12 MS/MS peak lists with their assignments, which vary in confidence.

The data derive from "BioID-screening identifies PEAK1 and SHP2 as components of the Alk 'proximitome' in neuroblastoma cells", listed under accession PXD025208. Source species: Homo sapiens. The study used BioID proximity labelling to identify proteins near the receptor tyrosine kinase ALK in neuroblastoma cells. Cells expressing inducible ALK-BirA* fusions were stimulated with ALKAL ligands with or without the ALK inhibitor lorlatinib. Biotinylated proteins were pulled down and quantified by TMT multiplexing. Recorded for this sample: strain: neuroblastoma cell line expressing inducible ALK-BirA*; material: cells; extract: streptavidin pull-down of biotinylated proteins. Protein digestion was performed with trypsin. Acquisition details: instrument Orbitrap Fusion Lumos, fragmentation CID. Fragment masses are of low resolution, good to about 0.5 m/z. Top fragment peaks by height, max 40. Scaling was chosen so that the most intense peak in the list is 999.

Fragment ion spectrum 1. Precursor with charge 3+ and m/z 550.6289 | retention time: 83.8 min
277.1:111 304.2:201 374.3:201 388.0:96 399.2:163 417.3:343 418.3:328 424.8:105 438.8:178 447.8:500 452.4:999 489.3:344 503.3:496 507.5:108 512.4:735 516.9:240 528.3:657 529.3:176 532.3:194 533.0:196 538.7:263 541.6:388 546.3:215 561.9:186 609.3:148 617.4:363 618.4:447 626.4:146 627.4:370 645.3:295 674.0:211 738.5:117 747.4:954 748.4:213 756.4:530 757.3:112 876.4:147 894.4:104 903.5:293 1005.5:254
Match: [TMTpro]-IAEEFE[Dehydrated]VELER, 75%; alternatively [TMTpro]-IAEEFEVE[Dehydrated]LER, 10%
Assigned peaks under the best match: 304.2 y2, 374.3 b4^2, 399.2 y3-H2O, 417.3 y3, 438.8 b5-H2O^2, 447.8 b5^2, 452.4 y7^2, 489.3 b2, 503.3 b6^2, 516.9 y8^2, 546.3 y4, 617.4 b8^2, 618.4 b3, 645.3 y5, 674.0 b9^2, 738.5 b10^2, 747.4 b4, 748.4 b4 isotope, 756.4 y6, 757.3 y6 isotope, 894.4 b5, 903.5 y7, 1005.5 b6

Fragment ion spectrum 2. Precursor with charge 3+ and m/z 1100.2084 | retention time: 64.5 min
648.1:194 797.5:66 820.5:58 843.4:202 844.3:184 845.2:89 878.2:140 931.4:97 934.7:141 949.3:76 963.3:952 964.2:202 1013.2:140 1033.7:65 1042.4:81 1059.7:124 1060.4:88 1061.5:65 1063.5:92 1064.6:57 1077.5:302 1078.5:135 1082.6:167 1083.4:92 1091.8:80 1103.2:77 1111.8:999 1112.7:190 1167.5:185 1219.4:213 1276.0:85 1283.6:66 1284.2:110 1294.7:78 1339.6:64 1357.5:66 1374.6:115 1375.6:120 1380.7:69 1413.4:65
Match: EAGTDMQESQPTVGLDDETPQLLGPTHK[TMTpro], 90%
Assigned peaks: 648.1 y9^2, 820.5 y12^2, 843.4 y5, 878.2 y13^2, 931.4 b9-H2O, 934.7 y14^2, 949.3 b9, 963.3 y15^2, 1033.7 y26^3, 1042.4 b20-H2O^2, 1060.4 b10-NH3, 1061.5 b10-NH3 isotope, 1063.5 y17^2, 1077.5 b10, 1078.5 b10 isotope, 1111.8 y18^2, 1219.4 y20^2, 1283.6 y21^2, 1294.7 y9, 1357.5 b13-NH3, 1374.6 b13, 1375.6 b13 isotope, 1413.4 y23^2

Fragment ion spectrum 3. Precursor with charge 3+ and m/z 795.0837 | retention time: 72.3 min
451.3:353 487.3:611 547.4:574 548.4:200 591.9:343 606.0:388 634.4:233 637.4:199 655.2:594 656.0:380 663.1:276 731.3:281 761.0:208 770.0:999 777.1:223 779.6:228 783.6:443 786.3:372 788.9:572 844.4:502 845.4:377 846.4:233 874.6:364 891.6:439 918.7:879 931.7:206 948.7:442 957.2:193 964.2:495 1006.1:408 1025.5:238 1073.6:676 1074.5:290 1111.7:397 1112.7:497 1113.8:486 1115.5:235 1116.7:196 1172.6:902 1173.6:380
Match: [TMTpro]-LEPNSPMHGGTLLEDVVGGR selected as M+1, 85%
Assigned peaks: 487.3 y5, 547.4 b2, 548.4 b2 isotope, 606.0 b8^2, 634.4 b9^2, 655.2 y13^2, 663.1 b10^2, 731.3 y7, 761.0 b12-H2O^2 or y15-NH3^2, 788.9 precursor-H2O^3, 844.4 y8, 918.7 y18^2, 948.7 b15^2, 1073.6 b7, 1074.5 b7 isotope, 1115.5 y11, 1116.7 y11 isotope, 1172.6 y12, 1173.6 y12 isotope

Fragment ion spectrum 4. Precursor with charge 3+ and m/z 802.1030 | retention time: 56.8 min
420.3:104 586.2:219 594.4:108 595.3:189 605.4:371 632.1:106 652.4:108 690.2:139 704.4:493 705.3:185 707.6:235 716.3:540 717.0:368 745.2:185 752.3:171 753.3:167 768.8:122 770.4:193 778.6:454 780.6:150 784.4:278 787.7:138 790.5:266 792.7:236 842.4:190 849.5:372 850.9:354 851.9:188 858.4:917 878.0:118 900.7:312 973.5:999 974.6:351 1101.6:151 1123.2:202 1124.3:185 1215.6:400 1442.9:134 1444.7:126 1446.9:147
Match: TAK[TMTpro]PFPGSVNQPATPFSPTR, 90%
Assigned peaks: 595.3 b9^2, 605.4 b3, 652.4 b10^2, 704.4 y6, 705.3 y6 isotope, 707.6 b11-H2O^2, 716.3 b11^2, 778.6 y15^2, 849.5 b5, 850.9 b14^2, 858.4 y8-H2O, 900.7 y17^2, 973.5 y9, 974.6 y9 isotope, 1101.6 y10, 1215.6 y11

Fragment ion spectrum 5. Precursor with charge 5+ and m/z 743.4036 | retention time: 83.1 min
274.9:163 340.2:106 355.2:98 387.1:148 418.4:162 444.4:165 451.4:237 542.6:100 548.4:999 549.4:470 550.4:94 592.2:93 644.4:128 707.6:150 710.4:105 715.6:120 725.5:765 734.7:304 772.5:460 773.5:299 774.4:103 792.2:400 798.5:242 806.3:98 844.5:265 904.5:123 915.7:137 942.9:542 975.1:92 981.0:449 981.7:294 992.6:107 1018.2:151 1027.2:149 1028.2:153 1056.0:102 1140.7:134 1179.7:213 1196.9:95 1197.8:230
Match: [TMTpro]-LPEQPVDVPSEIADSSMTRPQELPELPK[TMTpro] selected as M+2, 90%
Assigned peaks: 274.9 y2^2, 418.4 b1, 444.4 y5^2, 451.4 y1, 548.4 y2, 549.4 y2 isotope, 644.4 b3, 772.5 b4, 773.5 b4 isotope

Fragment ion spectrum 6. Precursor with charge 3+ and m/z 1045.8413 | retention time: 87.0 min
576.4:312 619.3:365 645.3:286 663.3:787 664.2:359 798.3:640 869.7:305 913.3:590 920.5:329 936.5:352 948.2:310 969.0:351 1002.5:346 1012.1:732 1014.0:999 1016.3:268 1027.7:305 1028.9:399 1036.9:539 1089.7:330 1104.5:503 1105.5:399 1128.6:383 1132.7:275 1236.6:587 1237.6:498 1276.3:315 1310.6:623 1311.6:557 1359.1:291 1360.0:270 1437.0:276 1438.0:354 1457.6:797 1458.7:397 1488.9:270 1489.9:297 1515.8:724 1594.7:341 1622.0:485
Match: [TMTpro]-ISGTPPPVVTWTHFGC[Methylthio]PMEESENLR selected as M+1, 90%
Assigned peaks: 645.3 b4-H2O, 663.3 b4, 664.2 b4 isotope, 798.3 y13^2, 913.3 b14^2, 936.5 b7-H2O, 1016.3 b16^2, 1104.5 y9, 1105.5 y9 isotope, 1236.6 y21^2, 1310.6 y11, 1311.6 y11 isotope, 1359.1 y24^2, 1457.6 y12, 1458.7 y12 isotope, 1594.7 y13

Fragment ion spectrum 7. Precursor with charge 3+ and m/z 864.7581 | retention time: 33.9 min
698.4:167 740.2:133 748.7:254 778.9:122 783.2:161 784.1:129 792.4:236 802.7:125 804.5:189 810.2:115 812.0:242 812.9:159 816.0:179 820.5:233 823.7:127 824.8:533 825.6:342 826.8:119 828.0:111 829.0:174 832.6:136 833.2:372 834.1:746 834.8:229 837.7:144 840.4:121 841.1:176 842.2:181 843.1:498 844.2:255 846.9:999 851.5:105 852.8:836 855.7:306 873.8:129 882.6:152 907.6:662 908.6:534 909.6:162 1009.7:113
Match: [TMTpro]-TEHMSSSSENTSTPSSNAK[TMTpro] selected as M+2, 45%; alternatively [TMTpro]-TEHMSSSSEN[Deamidated]TSTPSSNAK[TMTpro] selected as M+1, 10%
Assigned peaks under the best match: 748.7 b11^2, 907.6 y6

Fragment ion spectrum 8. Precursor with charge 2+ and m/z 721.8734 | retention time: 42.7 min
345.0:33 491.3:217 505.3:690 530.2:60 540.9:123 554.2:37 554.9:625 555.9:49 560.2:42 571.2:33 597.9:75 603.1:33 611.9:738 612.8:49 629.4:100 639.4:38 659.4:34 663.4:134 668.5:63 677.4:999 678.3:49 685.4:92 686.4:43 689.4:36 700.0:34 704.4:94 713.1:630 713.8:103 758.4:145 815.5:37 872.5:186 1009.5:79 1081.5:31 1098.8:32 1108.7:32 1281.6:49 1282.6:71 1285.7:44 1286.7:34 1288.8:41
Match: [TMTpro]-GPAVEGGHVNMA, 99%
Assigned peaks: 505.3 b8^2, 530.2 b3, 554.2 y5-NH3, 554.9 b9^2, 571.2 y5, 611.9 b10^2, 629.4 b4, 677.4 b11^2, 685.4 y7, 686.4 y7 isotope, 713.1 precursor-H2O^2, 713.8 precursor-NH3^2, 758.4 b5, 815.5 b6, 872.5 b7, 1009.5 b8, 1081.5 y11, 1108.7 b9

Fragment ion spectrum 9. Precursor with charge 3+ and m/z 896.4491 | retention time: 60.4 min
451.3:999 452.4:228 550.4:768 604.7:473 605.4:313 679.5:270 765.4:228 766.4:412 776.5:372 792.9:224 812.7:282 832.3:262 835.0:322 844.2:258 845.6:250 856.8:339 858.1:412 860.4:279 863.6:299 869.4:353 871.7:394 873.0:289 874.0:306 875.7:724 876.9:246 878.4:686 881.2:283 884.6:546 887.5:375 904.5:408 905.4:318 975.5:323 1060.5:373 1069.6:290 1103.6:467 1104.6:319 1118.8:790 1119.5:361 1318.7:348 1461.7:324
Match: [TMTpro]-AEASIQAGAGDGEW[Oxidation]EESEVK[TMTpro], 40%
Assigned peaks: 451.3 y1, 452.4 y1 isotope, 550.4 y2, 679.5 y3, 766.4 y4, 776.5 b5, 792.9 y11^2, 832.3 b14^2, 856.8 y13^2, 887.5 b6-NH3, 904.5 b6, 975.5 b7, 1060.5 b18-H2O^2, 1069.6 b18^2, 1103.6 b9, 1104.6 b9 isotope, 1118.8 b19^2, 1461.7 b13

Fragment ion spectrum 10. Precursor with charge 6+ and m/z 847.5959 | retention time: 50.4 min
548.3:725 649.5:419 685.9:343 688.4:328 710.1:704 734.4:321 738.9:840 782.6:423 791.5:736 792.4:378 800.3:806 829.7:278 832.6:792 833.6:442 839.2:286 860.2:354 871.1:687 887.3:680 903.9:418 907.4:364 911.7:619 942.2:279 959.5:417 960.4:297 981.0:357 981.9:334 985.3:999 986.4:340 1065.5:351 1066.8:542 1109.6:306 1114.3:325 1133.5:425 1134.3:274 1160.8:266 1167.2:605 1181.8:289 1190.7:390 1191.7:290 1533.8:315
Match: [TMTpro]-TK[TMTpro]K[TMTpro]PGISDVTDYSDRGDSDMDEATYSSSQDHQTPK[TMTpro] selected as M+2, 90%
Assigned peaks: 548.3 y2, 649.5 y3, 710.1 y10^2, 791.5 y11^2, 887.3 y21^3, 942.2 y14^2, 1109.6 b22^3 or b12^2, 1160.8 b24-H2O^3

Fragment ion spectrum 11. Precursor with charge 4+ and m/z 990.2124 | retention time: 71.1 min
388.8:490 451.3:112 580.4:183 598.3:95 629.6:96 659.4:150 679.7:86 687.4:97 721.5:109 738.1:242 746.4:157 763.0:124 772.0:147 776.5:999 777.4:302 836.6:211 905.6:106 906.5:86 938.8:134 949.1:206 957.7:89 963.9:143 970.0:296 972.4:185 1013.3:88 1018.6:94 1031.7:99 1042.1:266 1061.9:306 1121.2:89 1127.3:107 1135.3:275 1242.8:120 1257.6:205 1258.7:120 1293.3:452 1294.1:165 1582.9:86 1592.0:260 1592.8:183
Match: none found

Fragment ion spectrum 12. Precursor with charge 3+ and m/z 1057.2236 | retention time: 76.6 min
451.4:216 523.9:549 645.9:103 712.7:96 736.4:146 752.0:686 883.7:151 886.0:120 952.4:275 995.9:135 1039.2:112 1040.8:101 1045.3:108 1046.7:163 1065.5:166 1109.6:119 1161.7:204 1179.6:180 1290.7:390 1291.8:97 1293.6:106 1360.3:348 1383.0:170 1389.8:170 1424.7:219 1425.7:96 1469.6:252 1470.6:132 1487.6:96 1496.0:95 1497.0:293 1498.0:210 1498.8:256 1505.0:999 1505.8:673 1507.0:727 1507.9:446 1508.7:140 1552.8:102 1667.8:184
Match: [TMTpro]-TSQN[Deamidated]SELNNMQDLVEDYK[TMTpro]K[TMTpro], 75%; alternatively [TMTpro]-TSQ[Deamidated]NSELNNMQDLVEDYK[TMTpro]K[TMTpro], 20%
Assigned peaks under the best match: 451.4 y1, 523.9 y3^2, 645.9 y5^2, 712.7 b10^2, 736.4 b4, 752.0 y7^2, 883.7 y2, 952.4 b6, 995.9 y11^2 or b15-H2O^2, 1046.7 y3, 1065.5 b7, 1109.6 y13^2, 1161.7 y4, 1179.6 b8, 1290.7 y5, 1291.8 y5 isotope, 1293.6 b9, 1360.3 b18^2, 1383.0 y18^2, 1389.8 y6, 1424.7 b10, 1425.7 b10 isotope, 1552.8 b11, 1667.8 b12